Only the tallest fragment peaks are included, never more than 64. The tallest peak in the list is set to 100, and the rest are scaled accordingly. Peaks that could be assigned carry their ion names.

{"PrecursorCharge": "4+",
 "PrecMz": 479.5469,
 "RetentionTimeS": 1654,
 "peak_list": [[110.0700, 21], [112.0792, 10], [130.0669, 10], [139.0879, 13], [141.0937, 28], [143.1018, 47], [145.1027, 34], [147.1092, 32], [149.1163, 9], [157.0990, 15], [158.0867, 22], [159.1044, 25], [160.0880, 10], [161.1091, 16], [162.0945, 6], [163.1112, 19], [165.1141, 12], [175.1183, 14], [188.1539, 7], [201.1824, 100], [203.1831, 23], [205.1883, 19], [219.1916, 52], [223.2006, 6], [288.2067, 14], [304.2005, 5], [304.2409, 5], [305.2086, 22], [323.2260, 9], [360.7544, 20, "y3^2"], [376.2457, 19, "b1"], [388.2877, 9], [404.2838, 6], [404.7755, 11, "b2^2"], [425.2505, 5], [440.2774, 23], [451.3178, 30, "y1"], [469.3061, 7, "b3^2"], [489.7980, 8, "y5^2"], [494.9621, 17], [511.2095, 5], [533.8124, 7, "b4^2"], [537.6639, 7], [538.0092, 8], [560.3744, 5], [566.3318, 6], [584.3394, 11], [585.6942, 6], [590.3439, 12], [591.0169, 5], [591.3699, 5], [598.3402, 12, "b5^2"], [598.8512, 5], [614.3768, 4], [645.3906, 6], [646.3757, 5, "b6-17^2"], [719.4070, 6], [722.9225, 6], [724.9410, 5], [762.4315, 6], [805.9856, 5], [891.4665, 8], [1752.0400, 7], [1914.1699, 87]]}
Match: [iTRAQ8plex]-AK[iTRAQ8plex]EEELRK[iTRAQ8plex] [90%]
Mods: an iTRAQ 8-plex tag on the N-terminus, an iTRAQ 8-plex tag on K2 and an iTRAQ 8-plex tag on K8; Elemental formula: C63[13C]21H147N22[15N]3O24; Calculated monoisotopic mass: 1914.1666 Da; Error: -4.2 ppm; Backbone bonds with an ion: 6 of 7; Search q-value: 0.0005; Neutral mass: 1914.158 Da

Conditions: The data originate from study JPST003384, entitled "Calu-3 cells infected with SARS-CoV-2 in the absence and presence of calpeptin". The specimen is from Homo sapiens. Conditions of this sample: strain: Calu-3; material: cells. The proteins were cleaved with trypsin. The experiment used TripleTOF 5600 as its mass spectrometer.